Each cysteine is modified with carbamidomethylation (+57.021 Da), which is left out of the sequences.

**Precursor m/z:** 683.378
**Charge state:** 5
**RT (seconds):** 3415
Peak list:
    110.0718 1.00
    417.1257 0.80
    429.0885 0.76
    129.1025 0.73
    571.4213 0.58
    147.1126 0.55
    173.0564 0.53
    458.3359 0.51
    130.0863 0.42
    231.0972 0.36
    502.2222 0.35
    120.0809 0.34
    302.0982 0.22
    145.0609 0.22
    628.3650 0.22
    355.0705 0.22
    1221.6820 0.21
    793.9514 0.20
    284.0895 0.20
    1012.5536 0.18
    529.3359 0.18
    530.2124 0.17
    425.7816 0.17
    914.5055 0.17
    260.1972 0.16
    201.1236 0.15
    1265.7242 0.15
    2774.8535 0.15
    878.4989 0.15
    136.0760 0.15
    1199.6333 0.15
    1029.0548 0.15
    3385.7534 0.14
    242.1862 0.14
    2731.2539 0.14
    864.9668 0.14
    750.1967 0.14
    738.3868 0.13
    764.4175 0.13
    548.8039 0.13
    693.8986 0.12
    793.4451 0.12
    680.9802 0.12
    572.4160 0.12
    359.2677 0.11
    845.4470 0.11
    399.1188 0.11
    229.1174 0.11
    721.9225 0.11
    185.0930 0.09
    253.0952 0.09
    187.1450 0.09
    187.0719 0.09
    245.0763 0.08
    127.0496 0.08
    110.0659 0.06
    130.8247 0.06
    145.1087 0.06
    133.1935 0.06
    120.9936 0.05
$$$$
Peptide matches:
* DGEDIILRVPIHDIAAVSYVRDDAAHLVVLK: fairly confident, 90%
Calculated monoisotopic mass: 3411.8514 Da; Cleavages seen: 14 of 30; Protein match: Cerebral cavernous malformations 2 protein (CCM2, Q9BSQ5); Residues: 126-156; Taxon: Homo sapiens
Marked peaks:
110.0718: imm. H
417.1257: b4
129.1025: y1-H2O
571.4213: y5
147.1126: y1
173.0564: b2
458.3359: y4
130.0863: y1-NH3
302.0982: b3
145.0609: a2
1221.6820: b11
793.9514: y14²⁺+i
284.0895: b3-H2O
530.2124: b5
425.7816: y8²⁺
914.5055: b17²⁺
260.1972: y2
201.1236: int(DI-CO)
878.4989: y16²⁺
136.0760: imm. Y
242.1862: y2-H2O
864.9668: b16²⁺
793.4451: y14²⁺
359.2677: y3
399.1188: b4-H2O
229.1174: int(DI)
253.0952: int(HD)
187.0719: int(GE)
245.0763: int(ED)

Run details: Taxon: Homo sapiens. Digestion was done with trypsin. How were the ions fragmented? By HCD.